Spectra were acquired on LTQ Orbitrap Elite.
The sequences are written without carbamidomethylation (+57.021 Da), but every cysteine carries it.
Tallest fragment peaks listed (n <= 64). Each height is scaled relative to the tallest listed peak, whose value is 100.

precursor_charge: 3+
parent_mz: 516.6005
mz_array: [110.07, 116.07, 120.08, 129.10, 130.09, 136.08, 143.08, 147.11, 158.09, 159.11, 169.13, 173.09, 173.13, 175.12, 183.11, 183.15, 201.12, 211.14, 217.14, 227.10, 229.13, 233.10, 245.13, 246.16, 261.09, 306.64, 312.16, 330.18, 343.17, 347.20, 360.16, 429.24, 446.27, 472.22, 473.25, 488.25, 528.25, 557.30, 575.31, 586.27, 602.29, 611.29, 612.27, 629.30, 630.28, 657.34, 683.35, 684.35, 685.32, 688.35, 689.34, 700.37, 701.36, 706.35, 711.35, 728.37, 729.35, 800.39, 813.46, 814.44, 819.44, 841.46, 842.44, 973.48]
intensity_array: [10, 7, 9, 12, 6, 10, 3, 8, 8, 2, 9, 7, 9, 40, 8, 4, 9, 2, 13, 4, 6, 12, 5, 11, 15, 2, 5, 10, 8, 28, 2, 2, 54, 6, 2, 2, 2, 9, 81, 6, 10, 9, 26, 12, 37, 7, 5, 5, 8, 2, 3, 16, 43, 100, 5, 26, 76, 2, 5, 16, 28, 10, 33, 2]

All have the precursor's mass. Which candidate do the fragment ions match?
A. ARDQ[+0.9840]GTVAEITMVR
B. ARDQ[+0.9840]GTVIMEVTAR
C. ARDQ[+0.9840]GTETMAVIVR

B, sequence ARDQ[+0.9840]GTVIMEVTAR. Matching the b and y ions to the spectrum gives 7 for A, 13 for B and 4 for C.

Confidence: firm, 99%
Fragment annotation: {"y1": 175.12, "y2": 246.16, "y3": 347.20, "y4": 446.27, "y5": 575.31, "y6": 706.35, "y7": 819.44, "b3": 343.17, "b4": 472.22, "b6": 630.28, "b7": 729.35, "b8": 842.44, "b9": 973.48, "y1-NH3": 158.09, "y2-NH3": 229.13, "y3-NH3": 330.18, "y4-NH3": 429.24, "y5-H2O": 557.30, "y6-H2O": 688.35, "b6-H2O": 612.27, "b6-H2O^2+": 306.64, "b7-H2O": 711.35, "a6": 602.29, "a7": 701.36, "a8": 814.44, "TA internal": 173.09, "TV-CO internal": 173.13, "TV-H2O internal": 183.11, "TV internal": 201.12, "IM-CO internal": 217.14, "ME-CO internal": 233.10, "IM internal": 245.13, "ME internal": 261.09, "MEV internal": 360.16, "VIME internal": 473.25}